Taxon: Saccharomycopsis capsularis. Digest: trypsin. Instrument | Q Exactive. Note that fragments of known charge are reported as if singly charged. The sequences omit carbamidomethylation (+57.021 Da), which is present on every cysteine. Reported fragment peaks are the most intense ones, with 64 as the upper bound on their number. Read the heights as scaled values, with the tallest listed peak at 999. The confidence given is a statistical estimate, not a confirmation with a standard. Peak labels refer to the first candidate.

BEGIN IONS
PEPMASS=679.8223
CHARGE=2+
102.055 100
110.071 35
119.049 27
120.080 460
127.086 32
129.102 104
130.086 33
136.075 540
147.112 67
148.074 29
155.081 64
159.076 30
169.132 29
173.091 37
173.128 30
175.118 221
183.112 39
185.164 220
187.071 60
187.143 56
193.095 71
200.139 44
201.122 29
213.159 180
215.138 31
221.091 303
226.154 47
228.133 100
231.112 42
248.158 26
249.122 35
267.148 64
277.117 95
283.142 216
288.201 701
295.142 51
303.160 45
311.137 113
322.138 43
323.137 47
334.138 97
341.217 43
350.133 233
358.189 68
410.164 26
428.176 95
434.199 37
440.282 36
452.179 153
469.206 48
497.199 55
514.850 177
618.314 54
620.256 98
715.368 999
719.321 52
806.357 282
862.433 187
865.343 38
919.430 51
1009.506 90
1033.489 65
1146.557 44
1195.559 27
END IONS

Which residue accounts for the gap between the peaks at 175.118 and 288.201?
The gap amounts to 113.083; the matching residue is leucine or isoleucine (L/I) at residue mass 113.084.

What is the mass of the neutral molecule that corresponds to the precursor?
Computed: 1357.630 Da. Method: (m/z − 1.00728) × 2.

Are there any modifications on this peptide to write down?
No, none to report.

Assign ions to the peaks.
{"y7": 715.368, "y2": 288.201, "immonium Y": 136.075, "immonium F": 120.080, "b2": 221.091, "b3": 350.133, "y1": 175.118, "y8": 862.433, "immonium E": 102.055, "GEF internal": 334.138, "PGTGD internal": 428.176, "EF internal": 277.117, "y9": 1009.506, "a2": 193.095, "y7^2": 358.189, "FF-28 internal": 267.148, "PG internal": 155.081, "GE internal": 187.071, "b4": 497.199, "y6": 618.314, "FF internal": 295.142, "a4": 469.206, "a3": 322.138, "EF-28 internal": 249.122, "PG-28 internal": 127.086, "GT internal": 159.076, "y11": 1195.559}

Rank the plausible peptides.
#1 YGEFFPGTGDIR, probability 0.99

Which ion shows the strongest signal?
The peak at m/z 715.368 is y7: the last 7 residues (PGTGDIR), charge 1+.

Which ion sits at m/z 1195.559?
What appears at m/z 1195.559 is y11, namely the last 11 residues (GEFFPGTGDIR), charge 1+.

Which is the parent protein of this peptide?
Histone deacetylase (DASC09_049990, A0AAV5QSG5, Saccharomycopsis crataegensis), residues 211 to 222.

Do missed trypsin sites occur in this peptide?
The peptide contains none.